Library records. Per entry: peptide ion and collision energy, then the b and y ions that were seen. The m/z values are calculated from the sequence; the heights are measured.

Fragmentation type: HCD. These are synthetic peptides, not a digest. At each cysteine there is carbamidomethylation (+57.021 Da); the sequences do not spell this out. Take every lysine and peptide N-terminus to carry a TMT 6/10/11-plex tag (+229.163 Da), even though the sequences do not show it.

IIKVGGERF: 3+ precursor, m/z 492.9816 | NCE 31
166.0863 <17> y(1)
322.1874 <24> y(2)
343.2543 <23> b(1)
407.3018 <23> b(3)(2+)
456.8360 <33> b(4)(2+)
485.3467 <17> b(5)(2+)
511.3032 <16> y(7)(2+)
513.8574 <28> b(6)(2+)
565.2729 <15> y(5)
567.8453 <50> y(8)(2+)
578.3787 <100> b(7)(2+)
664.3413 <13> y(6)

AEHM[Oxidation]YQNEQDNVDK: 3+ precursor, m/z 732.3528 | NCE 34
284.1581 <24> b(3)(2+)
301.2073 <3> b(1)
357.6758 <73> b(4)(2+)
376.2757 <64> y(1)
430.2499 <16> b(2)
439.2074 <32> b(5)(2+)
474.2534 <3> y(6)(2+)
491.3027 <100> y(2)
503.2367 <42> b(6)(2+)
560.2582 <41> b(7)(2+)
567.3088 <40> b(3)
590.3711 <32> y(3)
595.7961 <1> y(8)(2+)
624.7795 <48> b(8)(2+)
659.8254 <1> y(9)(2+)
688.8088 <17> b(9)(2+)
704.4140 <42> y(4)
714.3442 <30> b(4)
746.3222 <18> b(10)(2+)
803.3437 <14> b(11)(2+)
819.4410 <41> y(5)
852.8779 <5> b(12)(2+)
877.4075 <11> b(5)
910.3914 <1> b(13)(2+)
947.4995 <17> y(6)
1005.4661 <7> b(6)
1076.5421 <8> y(7)
1119.5090 <3> b(7)
1190.5851 <9> y(8)
1248.5516 <3> b(8)
1318.6437 <1> y(9)

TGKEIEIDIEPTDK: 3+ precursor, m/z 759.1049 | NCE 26
331.2179 <2> b(1)
345.2052 <15> y(4)(2+)
376.2757 <21> y(1)
437.7736 <8> b(4)(2+)
491.3027 <4> y(2)
494.3156 <8> b(5)(2+)
558.8369 <19> b(6)(2+)
592.3503 <5> y(3)
615.3789 <20> b(7)(2+)
672.8924 <93> b(8)(2+)
689.4031 <65> y(4)
729.4344 <41> b(9)(2+)
793.9557 <100> b(10)(2+)
818.4457 <15> y(5)
842.4821 <4> b(11)(2+)
893.0059 <2> b(12)(2+)
931.5298 <15> y(6)
950.5194 <13> b(13)(2+)
1046.5568 <5> y(7)
1159.6407 <3> y(8)

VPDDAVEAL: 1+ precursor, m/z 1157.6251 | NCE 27
329.2386 <100> b(1)
426.2914 <2> b(2)
541.3184 <43> b(3)
656.3453 <75> b(4)
727.3824 <29> b(5)
826.4508 <47> b(6)
829.3938 <61> y(8)
955.4934 <54> b(7)
1026.5305 <43> b(8)

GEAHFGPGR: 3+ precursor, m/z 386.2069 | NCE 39
165.1002 <2> y(3)(2+)
175.1190 <19> y(1)
193.6110 <1> y(4)(2+)
232.1404 <5> y(2)
287.1917 <9> b(1)
312.6688 <8> b(4)(2+)
329.1932 <14> y(3)
335.6746 <3> y(6)(2+)
386.2146 <56> y(4)
414.7137 <1> b(6)(2+)
416.2343 <100> b(2)
487.2714 <78> b(3)
533.2831 <39> y(5)
624.3303 <7> b(4)
670.3420 <3> y(6)

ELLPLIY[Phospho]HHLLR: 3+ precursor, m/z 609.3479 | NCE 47
175.1190 <29> y(1)
269.6766 <3> y(4)(2+)
288.2030 <12> y(2)
338.2061 <3> y(5)(2+)
359.2128 <64> b(1)
401.2871 <16> y(3)
459.7209 <1> y(6)(2+)
472.2969 <90> b(2)
538.3460 <24> y(4)
585.3809 <100> b(3)
675.4049 <12> y(5)
682.4337 <10> b(4)
795.5178 <18> b(5)
908.6018 <2> b(6)
918.4346 <5> y(6)
1031.5187 <3> y(7)
1144.6027 <3> y(8)
1241.6554 <2> y(9)